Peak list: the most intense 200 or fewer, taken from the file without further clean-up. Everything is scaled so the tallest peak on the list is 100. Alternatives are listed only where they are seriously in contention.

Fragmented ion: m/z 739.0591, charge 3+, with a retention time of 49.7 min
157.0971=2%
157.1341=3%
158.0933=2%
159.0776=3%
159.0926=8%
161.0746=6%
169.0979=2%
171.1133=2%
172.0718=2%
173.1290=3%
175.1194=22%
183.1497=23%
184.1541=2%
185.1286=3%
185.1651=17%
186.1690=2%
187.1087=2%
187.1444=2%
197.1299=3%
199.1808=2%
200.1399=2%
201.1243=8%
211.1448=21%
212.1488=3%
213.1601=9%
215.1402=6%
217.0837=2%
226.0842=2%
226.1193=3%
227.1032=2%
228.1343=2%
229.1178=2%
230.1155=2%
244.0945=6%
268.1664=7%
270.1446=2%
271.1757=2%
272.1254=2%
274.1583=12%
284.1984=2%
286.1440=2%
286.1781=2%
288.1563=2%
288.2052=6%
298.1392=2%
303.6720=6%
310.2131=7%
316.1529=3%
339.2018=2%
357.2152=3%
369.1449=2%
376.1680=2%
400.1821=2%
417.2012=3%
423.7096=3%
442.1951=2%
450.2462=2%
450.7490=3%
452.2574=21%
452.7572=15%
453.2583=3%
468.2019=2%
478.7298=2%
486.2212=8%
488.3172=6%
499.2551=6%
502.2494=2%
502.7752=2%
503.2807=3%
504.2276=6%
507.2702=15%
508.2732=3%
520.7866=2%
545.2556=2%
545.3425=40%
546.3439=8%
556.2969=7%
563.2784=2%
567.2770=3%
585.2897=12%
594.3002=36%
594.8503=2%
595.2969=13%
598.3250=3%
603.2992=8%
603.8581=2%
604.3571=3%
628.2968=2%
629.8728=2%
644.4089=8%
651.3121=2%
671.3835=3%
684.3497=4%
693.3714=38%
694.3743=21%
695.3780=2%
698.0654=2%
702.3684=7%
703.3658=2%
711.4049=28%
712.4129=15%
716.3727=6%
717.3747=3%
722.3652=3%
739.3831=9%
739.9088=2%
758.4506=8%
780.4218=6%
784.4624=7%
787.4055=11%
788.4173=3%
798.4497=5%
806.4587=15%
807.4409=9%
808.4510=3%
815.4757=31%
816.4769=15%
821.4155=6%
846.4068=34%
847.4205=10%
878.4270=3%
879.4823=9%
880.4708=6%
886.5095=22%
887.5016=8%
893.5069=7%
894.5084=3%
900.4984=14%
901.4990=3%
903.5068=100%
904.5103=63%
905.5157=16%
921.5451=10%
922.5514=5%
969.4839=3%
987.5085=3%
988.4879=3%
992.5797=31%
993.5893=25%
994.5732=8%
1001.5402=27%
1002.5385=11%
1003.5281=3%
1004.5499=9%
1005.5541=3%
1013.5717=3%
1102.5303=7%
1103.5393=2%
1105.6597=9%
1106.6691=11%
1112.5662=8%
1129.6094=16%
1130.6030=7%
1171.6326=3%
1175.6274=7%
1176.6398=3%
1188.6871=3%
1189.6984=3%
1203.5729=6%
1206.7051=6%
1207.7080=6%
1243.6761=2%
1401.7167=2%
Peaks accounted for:
175.12 → y1
288.21 → y2
488.32 → y4
545.34 → y5
644.41 → y6
758.45 → y7
815.48 → y8
886.51 → y9
1001.54 → y10
1129.61 → y11
201.12 → b2
316.15 → b3
417.20 → b4
504.23 → b5
603.30 → b6
702.37 → b7
987.51 → b10
158.09 → y1-NH3
271.18 → y2-NH3
798.45 → y8-NH3
1112.57 → y11-NH3
556.30 → y11-H2O²⁺
298.14 → b3-H2O
486.22 → b5-H2O
585.29 → b6-H2O
684.35 → b7-H2O
969.48 → b10-H2O
173.13 → a2
288.16 → a3
244.09 → internal DAG
268.17 → internal SVV-H2O
272.13 → internal DGV
286.18 → internal SVV
357.22 → internal VGSI
400.18 → internal DGVQ
546.34 → y5 isotope
703.37 → b7 isotope
816.48 → y8 isotope
1002.54 → y10 isotope
1130.60 → y11 isotope
Best candidate: VTDTSVVLDGVQDAGNVGSILR
P(correct): 99%
Competing matches: nothing close
Precursor error: +2.8 ppm
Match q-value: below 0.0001

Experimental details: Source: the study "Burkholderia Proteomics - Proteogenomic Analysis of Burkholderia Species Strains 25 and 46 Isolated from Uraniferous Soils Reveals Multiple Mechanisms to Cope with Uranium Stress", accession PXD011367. The sample comes from Burkholderia sp. H5.7(2011). Recorded for this sample: strain: SRS-46; genome: SAMN08567954; material: cells; treatment: uranyl nitrate; dose: 1000 µM uranium; time: 1 day; medium: 4 M medium with 0.04% yeast extract. The proteins underwent trypsin digestion. Analysis was carried out on Q Exactive.